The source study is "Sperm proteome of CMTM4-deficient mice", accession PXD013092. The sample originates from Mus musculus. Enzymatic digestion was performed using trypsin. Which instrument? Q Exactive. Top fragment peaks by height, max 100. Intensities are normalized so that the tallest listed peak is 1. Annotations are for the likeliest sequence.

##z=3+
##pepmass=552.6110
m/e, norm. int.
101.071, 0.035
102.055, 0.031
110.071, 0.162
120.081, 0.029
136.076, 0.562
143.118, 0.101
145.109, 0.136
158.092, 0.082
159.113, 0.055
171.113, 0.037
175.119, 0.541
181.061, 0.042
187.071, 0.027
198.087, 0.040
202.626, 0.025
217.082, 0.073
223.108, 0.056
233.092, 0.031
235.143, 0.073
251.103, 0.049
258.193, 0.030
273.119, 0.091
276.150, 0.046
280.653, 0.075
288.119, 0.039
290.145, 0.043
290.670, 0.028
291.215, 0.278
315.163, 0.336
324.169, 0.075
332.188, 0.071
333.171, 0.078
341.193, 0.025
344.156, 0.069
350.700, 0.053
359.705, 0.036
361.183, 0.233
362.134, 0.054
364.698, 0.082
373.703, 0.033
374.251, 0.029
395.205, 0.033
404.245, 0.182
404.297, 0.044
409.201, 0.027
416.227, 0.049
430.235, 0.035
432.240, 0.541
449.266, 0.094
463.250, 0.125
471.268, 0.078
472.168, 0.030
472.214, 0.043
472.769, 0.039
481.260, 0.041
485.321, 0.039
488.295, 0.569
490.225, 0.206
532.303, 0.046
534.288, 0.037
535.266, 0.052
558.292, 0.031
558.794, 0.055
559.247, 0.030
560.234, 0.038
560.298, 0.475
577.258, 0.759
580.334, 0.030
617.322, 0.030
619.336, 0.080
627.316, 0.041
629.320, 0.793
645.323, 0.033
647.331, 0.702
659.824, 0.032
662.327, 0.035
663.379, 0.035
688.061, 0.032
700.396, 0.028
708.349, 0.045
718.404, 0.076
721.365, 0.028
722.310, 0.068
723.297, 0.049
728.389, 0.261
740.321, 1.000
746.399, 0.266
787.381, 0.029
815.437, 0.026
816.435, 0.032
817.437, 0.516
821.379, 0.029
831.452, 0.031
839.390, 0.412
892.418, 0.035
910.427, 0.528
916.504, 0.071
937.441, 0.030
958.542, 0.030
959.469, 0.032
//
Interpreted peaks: [(175.119, "y1"), (290.145, "y2"), (361.183, "y3"), (490.225, "y4"), (577.258, "y5"), (740.321, "y6"), (839.390, "y7"), (910.427, "y8"), (662.327, "y12++"), (276.150, "b1"), (333.171, "b2"), (432.240, "b3"), (560.298, "b4"), (647.331, "b5"), (746.399, "b6"), (817.437, "b7"), (916.504, "b8"), (158.092, "y1-NH3"), (273.119, "y2-NH3"), (344.156, "y3-NH3"), (472.214, "y4-H2O"), (559.247, "y5-H2O"), (560.234, "y5-NH3"), (722.310, "y6-H2O"), (723.297, "y6-NH3"), (821.379, "y7-H2O"), (892.418, "y8-H2O"), (315.163, "b2-H2O"), (629.320, "b5-H2O"), (728.389, "b6-H2O"), (404.245, "a3"), (532.303, "a4"), (619.336, "a5"), (718.404, "a6"), (143.118, "int VA-CO"), (171.113, "int VA"), (187.071, "int AD"), (217.082, "int SE"), (223.108, "int YS-CO"), (233.092, "int YS-H2O"), (251.103, "int YS"), (288.119, "int SEA"), (101.071, "immonium Q"), (102.055, "immonium E"), (136.076, "immonium Y"), (145.109, "tag ion")]
Putative IDs:
- [iTRAQ4plex]-MGVQSVAVYSEADR (confident, 99%)
Molecular formula: C67[13C]3H114N19[15N]O24S | Calculated mass: 1654.8107 Da | Intensity explained: 76% | Source protein: Methylcrotonoyl-CoA carboxylase subunit alpha, mitochondrial (Mccc1, Q99MR8) | Position in protein: 67-80 | Observed mass: 1654.811 Da